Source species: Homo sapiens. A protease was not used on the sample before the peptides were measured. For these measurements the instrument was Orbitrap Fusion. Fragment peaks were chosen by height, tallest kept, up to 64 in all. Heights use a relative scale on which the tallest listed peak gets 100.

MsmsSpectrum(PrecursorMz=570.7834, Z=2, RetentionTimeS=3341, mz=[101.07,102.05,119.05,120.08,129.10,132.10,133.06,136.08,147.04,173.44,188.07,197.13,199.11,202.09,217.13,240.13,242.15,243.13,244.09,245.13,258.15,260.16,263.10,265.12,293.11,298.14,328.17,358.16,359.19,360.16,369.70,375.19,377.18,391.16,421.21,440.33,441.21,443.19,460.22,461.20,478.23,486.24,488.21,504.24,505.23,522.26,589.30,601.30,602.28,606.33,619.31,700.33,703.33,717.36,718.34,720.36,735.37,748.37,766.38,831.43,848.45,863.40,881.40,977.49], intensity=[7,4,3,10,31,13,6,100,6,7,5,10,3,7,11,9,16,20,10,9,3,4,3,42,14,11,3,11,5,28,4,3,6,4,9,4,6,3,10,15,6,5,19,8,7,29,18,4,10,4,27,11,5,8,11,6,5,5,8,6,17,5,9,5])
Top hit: YEKTPFDQL (confidence 99%)
Mods: none
Calculated monoisotopic mass: 1139.5499 Da
Intensity explained: 74%
Cleavages seen: 8 of 8
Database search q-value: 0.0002
Organism: Homo sapiens
Measured neutral mass: 1139.552 Da
Residues the ladder does not order: none
Annotated peaks: y1 +L 132.10, y2 +Q 260.16, y3 +D 375.19, y6 +TPF 720.36, y7 +K 848.45, y8 +E 977.49, b2 +YE 293.11, b3 +K 421.21, b4 +T 522.26, b5 +P 619.31, b6 +F 766.38, b7 +D 881.40, b7 2+ 441.21, b8 2+ +Q 505.23, y2-H2O 242.15, y2-NH3 243.13, y3-NH3 358.16, y6-NH3 703.33, y7-NH3 831.43, b4-H2O 504.24, b5-H2O 601.30, b5-NH3 602.28, b6-H2O 748.37, b7-H2O 863.40, a2 265.12, internal TP 199.11, internal PF-CO 217.13, internal EK-H2O 240.13, internal DQ 244.09, internal PF 245.13, internal EK 258.15, internal FD 263.10, internal EKT 359.19, internal PFD 360.16, internal FDQ 391.16, internal TPFD 461.20, internal PFDQ 488.21, Imm-Q 101.07, Imm-E 102.05, Imm-F 120.08, Imm-Y 136.08